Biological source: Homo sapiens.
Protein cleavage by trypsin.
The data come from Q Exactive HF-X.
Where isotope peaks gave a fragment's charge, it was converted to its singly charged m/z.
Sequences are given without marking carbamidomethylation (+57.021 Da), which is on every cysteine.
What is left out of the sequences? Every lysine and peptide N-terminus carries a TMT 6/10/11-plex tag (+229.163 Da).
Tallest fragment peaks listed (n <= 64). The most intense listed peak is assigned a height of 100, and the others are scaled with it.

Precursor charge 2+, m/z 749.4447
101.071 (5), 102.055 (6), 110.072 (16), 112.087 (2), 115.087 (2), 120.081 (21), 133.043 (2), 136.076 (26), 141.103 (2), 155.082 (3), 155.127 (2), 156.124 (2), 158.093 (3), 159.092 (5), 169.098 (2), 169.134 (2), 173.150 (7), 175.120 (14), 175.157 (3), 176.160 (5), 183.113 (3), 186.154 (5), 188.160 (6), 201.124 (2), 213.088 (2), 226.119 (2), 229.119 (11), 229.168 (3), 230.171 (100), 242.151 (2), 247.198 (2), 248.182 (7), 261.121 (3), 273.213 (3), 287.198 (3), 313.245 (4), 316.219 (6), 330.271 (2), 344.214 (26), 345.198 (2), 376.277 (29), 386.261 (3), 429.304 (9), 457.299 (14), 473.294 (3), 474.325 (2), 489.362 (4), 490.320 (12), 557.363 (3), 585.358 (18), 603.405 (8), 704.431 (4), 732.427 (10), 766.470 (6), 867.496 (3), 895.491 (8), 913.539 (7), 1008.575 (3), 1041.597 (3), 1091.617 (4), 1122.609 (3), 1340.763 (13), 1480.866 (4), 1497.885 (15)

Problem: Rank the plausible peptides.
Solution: NLQFYLNK
Confidence in the match: almost certain, 99%

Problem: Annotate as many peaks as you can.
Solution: imm(Q) at 101.07, imm(F) at 120.08, imm(Y) at 136.08, intact tag at 230.17, int. LQ at 242.15, a1 at 316.22, b1 at 344.21, y1 at 376.28, a2 at 429.30, b2 at 457.30, y2-17 at 473.29, y2 at 490.32, a3 at 557.36, b3 at 585.36, y3 at 603.41, a4 at 704.43, b4 at 732.43, y4 at 766.47, a5 at 867.50, b5 at 895.49, y5 at 913.54, b6 at 1008.58, y6 at 1041.60, b7 at 1122.61, p at 1497.89

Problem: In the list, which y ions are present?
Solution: y1, y2, y3, y4, y5 and y6.

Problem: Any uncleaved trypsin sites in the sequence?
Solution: None were missed.

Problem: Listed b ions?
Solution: b1, b2, b3, b4, b5, b6 and b7.

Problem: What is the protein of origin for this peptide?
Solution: Nesprin-2 (SYNE2, Q8WXH0), residues 1600 to 1607.